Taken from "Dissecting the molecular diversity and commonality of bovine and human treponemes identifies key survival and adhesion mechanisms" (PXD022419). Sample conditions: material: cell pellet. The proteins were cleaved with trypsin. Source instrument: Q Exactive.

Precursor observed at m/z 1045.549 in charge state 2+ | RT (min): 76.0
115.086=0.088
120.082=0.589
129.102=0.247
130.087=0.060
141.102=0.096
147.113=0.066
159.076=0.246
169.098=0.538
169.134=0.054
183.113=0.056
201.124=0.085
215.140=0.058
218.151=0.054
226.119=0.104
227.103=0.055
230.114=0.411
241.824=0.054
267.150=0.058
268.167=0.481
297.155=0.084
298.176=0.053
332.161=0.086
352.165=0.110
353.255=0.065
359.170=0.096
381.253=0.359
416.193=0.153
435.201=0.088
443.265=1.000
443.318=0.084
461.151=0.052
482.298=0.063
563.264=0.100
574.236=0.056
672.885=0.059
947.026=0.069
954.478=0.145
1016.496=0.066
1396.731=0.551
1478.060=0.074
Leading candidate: SAAFFGIPAVIITDEDPQAK, strong, 90%
Modifications: none
Elemental formula: C96H148N22O30
Calculated monoisotopic mass: 2089.0732 Da
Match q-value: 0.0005
Source protein: RNA methyltransferase (FUT82_13340, A0A0B7GWY4)
Observed mass: 2089.083 Da
Residues whose order the peaks leave open: S1-A2, F4-I7, P8-I11, I12-D16, P17-Q18
Matched peaks:
m/z 443.265: y(4)+
m/z 120.082: immonium F
m/z 1396.731: y(13)+
m/z 169.098: internal PA
m/z 268.167: internal GIP
m/z 230.114: b(3)+
m/z 381.253: internal IPAV
m/z 129.102: y(1)-H2O+
m/z 159.076: b(2)+
m/z 352.165: internal FFG
m/z 226.119: internal PQ
m/z 563.264: b(6)-H2O+
m/z 359.170: b(4)-H2O+
m/z 141.102: internal PA-CO
m/z 201.124: y(2)-NH3+
m/z 297.155: internal PQA
m/z 147.113: y(1)+
m/z 1016.496: y(9)+
m/z 130.087: y(1)-NH3+
m/z 215.140: internal IT
m/z 218.151: y(2)+
m/z 461.151: internal TDED